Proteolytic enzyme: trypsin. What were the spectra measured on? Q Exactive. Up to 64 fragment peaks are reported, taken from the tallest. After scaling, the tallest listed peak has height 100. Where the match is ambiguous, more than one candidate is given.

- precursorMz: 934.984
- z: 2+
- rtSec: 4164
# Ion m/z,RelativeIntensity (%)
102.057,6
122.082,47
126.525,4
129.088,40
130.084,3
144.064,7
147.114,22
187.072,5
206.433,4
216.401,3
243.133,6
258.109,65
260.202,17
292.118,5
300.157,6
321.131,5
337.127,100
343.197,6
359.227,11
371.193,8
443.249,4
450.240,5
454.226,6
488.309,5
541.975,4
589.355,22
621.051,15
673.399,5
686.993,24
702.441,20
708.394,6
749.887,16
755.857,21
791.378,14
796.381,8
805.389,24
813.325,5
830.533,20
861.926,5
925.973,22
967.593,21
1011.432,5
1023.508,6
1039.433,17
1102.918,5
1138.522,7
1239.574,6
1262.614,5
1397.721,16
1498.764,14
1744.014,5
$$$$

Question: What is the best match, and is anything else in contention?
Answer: AGELTDDEAHKITEVIK - 99%

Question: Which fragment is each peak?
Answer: 258.109: b3, 805.389: b15(2+), 147.114: y1, 925.973: precursor-H2O(2+), 589.355: y5, 967.593: y8, 755.857: b14(2+), 830.533: y7, 702.441: y6, 1039.433: b10, 260.202: y2, 1397.721: y12, 749.887: y13(2+), 1498.764: y13, 371.193: b4, 796.381: b15-H2O(2+), 300.157: GEL internal, 454.226: b5-H2O, 343.197: a4, 243.133: EL internal, 813.325: b8-H2O, 488.309: y4, 1262.614: b12-H2O, 861.926: b16(2+), 1011.432: a10, 187.072: GE internal, 443.249: ITEV internal, 130.084: y1-NH3

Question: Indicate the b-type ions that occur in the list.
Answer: b3, b4, b10, b14, b15 and b16.

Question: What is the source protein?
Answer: 40S ribosomal protein S18 (GSPATT00030784001, A0BNM8), residues 58 to 74; number of other genes with the same peptide: 3.

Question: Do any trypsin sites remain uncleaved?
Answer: Yes, 1; the enzyme did not cut after K11.

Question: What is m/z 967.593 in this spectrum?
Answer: The ion observed at m/z 967.593 is y8. It represents the last 8 residues (HKITEVIK), charge 1+.